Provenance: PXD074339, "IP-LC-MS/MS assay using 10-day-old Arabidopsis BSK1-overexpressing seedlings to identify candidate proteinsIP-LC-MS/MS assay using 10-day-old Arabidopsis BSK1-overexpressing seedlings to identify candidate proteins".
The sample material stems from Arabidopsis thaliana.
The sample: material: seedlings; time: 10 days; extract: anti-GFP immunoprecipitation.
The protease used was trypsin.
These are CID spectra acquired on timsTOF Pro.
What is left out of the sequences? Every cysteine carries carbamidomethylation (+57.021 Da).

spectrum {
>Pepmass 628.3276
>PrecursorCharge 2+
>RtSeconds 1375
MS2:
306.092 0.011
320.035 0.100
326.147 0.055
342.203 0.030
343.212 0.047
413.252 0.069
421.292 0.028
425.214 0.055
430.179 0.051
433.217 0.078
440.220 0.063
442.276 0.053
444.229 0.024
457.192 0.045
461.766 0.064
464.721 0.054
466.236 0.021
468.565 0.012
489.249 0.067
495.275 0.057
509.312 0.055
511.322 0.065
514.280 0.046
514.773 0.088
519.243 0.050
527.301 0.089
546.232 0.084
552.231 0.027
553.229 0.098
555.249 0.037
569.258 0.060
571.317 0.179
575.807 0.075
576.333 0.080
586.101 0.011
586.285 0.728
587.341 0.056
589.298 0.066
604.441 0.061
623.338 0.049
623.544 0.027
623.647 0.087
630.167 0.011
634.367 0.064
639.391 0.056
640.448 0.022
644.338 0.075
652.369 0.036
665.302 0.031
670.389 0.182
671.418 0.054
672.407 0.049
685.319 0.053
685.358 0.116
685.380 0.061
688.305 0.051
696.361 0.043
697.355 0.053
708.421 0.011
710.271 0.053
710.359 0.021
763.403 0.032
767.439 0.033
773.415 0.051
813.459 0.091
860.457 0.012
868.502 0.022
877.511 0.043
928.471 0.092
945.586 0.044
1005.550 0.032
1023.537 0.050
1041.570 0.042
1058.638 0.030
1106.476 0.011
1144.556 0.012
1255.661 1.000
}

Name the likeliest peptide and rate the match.
DLVDKVPPGCR (very strong)

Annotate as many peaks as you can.
586.285 (y5), 685.358 (y6), 813.459 (y7), 928.471 (y8), 514.280 (y9++), 571.317 (b5), 670.389 (b6), 767.439 (b7), 569.258 (y5-NH3), 425.214 (b4-H2O), 652.369 (b6-H2O), 1255.661 (parent), 442.276 (VDKV internal)